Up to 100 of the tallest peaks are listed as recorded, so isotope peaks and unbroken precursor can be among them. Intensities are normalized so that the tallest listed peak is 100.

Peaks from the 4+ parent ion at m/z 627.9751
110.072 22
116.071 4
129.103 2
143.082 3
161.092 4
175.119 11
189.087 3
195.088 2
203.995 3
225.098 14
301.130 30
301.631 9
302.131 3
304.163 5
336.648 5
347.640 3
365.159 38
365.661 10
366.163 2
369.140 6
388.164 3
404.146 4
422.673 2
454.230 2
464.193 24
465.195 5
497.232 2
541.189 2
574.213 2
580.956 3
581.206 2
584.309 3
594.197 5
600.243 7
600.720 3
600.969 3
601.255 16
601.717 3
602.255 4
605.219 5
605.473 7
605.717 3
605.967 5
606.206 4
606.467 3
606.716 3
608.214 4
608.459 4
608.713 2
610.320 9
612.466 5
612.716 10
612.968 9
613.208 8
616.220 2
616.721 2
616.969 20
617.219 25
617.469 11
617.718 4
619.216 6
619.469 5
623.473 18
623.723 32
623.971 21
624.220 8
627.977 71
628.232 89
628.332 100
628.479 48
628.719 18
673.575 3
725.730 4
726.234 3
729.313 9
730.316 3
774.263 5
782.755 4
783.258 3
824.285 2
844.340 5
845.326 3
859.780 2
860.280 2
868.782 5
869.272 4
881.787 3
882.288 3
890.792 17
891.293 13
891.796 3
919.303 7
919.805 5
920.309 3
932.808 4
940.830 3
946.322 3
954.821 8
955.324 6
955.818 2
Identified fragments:
175.119: y1+ +R
304.163: y2+ +E
464.193: y3+ +C[Carbamidomethyl]
601.255: y4+ +H
301.130: y4++
336.648: y5++ +A
729.313: y6+ +G
365.159: y6++
844.340: y7+ +D
422.673: y7++
774.263: y20+++
580.956: y20++++
189.087: b2+ +ST
725.730: b13++
782.755: b14++ +N
890.792: b16++ +TD
594.197: b16+++
919.303: b17++ +G
613.208: b17+++
954.821: b18++ +A
881.787: b16-H2O++
161.092: a2+
623.473: prec-H2O++++
623.723: prec-NH3++++
627.977: prec++++
195.088: int(GH)
110.072: immonium H
301.631: y4++ isotope
302.131: y4++ 2nd isotope
365.661: y6++ isotope
366.163: y6++ 2nd isotope
465.195: y3+ isotope
581.206: y20++++ isotope
602.255: y4+ isotope
623.971: prec-NH3++++ isotope
624.220: prec-NH3++++ 2nd isotope
628.232: prec++++ isotope
628.479: prec++++ 2nd isotope
726.234: b13++ isotope
730.316: y6+ isotope
783.258: b14++ isotope
882.288: b16-H2O++ isotope
891.293: b16++ isotope
891.796: b16++ 2nd isotope
919.805: b17++ isotope
920.309: b17++ 2nd isotope
955.324: b18++ isotope
955.818: b18++ 2nd isotope
Rank 1: STGHGGHC[Carbamidomethyl]TNC[Carbamidomethyl]QDNTDGAHC[Carbamidomethyl]ER plus a calcium ion in place of two protons (+37.947 Da), site not determined
Est. probability: 90%
Source protein: Laminin subunit gamma-1 (LAMC1, P11047)
Location: 360-381
Species: Homo sapiens

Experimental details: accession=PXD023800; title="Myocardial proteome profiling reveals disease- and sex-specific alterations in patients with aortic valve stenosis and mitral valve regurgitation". Species sampled: Homo sapiens. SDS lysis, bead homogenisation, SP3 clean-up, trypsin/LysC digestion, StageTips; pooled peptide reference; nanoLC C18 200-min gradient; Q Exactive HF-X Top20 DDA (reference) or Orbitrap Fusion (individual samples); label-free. Recorded for this sample: run type: pooled QC; method: Q Exactive HF-X, label-free data-dependent acquisition, unfractionated. Enzymatic digestion was performed using trypsin. Fragmentation | HCD.